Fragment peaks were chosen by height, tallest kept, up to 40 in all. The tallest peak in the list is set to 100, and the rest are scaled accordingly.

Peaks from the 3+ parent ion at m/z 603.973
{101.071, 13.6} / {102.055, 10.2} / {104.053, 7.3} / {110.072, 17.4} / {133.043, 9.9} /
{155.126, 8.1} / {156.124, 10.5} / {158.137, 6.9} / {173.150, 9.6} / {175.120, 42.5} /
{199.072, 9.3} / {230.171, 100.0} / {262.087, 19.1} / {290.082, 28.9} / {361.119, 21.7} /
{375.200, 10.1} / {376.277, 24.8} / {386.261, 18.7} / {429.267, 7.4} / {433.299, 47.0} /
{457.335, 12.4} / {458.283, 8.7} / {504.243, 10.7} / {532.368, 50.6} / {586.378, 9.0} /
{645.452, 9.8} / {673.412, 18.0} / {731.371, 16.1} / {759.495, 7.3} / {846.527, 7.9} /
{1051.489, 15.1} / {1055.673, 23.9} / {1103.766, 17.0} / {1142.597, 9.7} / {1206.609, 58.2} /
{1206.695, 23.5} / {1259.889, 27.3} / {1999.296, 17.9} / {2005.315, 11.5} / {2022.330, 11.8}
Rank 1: VK[TMT6plex]ESMQM[Oxidation]QVEAER
Match probability: 0.70
Alternative assignments: VK[TMT6plex]ESM[Oxidation]QMQVEAER (prob. 0.30)
The site of the modification is ambiguous.
Protein match: Stomatin-like protein 2, mitochondrial (STOML2, Q9UJZ1) | Species: Homo sapiens | Observed mass: 1808.897 Da
Fragment ions for the first candidate: 101.07: imm Q; 102.06: imm E; 104.05: imm M; 175.12: y1; 230.17: whole tag; 375.20: y3; 457.34: b2; 504.24: y4; 586.38: b3; 673.41: b4; 731.37: y6

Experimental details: Derived from Homo sapiens. The sample: strain: iPSC line with NKX2-1 GFP and SFTPC tdTomato reporters; material: iPSC-derived alveolar epithelial type 2 cells; genotype: doxycycline-inducible KRAS G12D in AAVS1; extract: whole proteome; tmt mix: doxycycline vs vehicle. Proteins were cut into peptides with trypsin. Instrument for these spectra: Q Exactive HF-X. Fragments with a clear isotope pattern were recalculated as singly charged ions.